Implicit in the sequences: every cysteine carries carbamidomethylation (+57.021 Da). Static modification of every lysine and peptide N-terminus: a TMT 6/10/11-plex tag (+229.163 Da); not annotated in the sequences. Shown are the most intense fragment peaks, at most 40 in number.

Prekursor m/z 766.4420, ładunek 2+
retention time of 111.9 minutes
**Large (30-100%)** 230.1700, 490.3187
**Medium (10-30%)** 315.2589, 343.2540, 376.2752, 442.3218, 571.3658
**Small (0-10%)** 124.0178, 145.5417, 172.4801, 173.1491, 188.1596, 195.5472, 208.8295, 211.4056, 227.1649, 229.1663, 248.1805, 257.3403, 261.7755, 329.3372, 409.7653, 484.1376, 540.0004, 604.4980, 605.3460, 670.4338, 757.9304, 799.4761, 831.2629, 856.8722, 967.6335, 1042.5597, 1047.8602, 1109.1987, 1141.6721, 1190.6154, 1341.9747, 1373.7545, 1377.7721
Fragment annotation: [(376.2752, "y1 +K"), (490.3187, "y2 +N"), (605.3460, "y3 +D"), (343.2540, "b1 +I"), (442.3218, "b2 +V"), (571.3658, "b3 +E"), (670.4338, "b4 +V"), (799.4761, "b5 +E"), (1042.5597, "b7 +QD"), (315.2589, "a1"), (757.9304, "precursor-NH3^2+"), (230.1700, "tag ion")]
Best match: IVEVEQDNK, 99%
PTMs: only the fixed ones
Chemical formula: C61[13C]8H116N14[15N]2O22
Calculated mass: 1530.8659 Da
Precursor mass error: +2.3 ppm
Explained intensity: 70%
Source protein: Rho GTPase-activating protein 45 (ARHGAP45, Q92619)
Residues: 916-924
Taxon: Homo sapiens
Precursor neutral mass: 1530.869 Da
Residues the ladder does not order: none

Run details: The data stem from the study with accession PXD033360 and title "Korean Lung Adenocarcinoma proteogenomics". The origin of the sample is Homo sapiens. Enzyme: trypsin. Instrument and fragmentation method: Q Exactive, HCD.